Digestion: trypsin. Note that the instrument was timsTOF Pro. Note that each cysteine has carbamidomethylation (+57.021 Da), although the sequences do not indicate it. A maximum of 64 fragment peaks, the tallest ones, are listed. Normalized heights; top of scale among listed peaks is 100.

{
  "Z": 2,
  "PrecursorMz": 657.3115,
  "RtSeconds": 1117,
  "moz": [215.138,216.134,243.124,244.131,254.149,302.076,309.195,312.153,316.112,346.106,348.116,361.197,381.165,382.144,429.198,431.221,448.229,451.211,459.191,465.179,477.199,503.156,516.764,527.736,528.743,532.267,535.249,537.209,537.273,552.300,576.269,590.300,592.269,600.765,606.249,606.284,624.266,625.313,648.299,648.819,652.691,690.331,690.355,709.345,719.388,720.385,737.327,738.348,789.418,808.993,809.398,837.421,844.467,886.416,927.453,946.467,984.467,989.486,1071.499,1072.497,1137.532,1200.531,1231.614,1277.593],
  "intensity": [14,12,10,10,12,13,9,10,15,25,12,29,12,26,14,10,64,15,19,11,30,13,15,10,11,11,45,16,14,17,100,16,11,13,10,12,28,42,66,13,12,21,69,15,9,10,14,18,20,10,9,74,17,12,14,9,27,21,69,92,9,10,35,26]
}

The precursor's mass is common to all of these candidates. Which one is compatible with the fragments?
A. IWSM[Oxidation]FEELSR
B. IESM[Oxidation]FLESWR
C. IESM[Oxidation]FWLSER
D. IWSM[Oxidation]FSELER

B, that is, IESM[Oxidation]FLESWR.

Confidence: high, 99%
Annotated peaks:
215.138 → a2
312.153 → b3-H2O
361.197 → y2
382.144 → int(SM[Oxidation]F)
448.229 → y3
459.191 → b4-H2O
477.199 → b4
527.736 → y8-NH3++
600.765 → y9++
624.266 → b5
625.313 → parent-CH4SO++
648.299 → parent-H2O++
690.355 → y5
837.421 → y6
984.467 → y7
1071.499 → y8
1072.497 → y8 13C
1200.531 → y9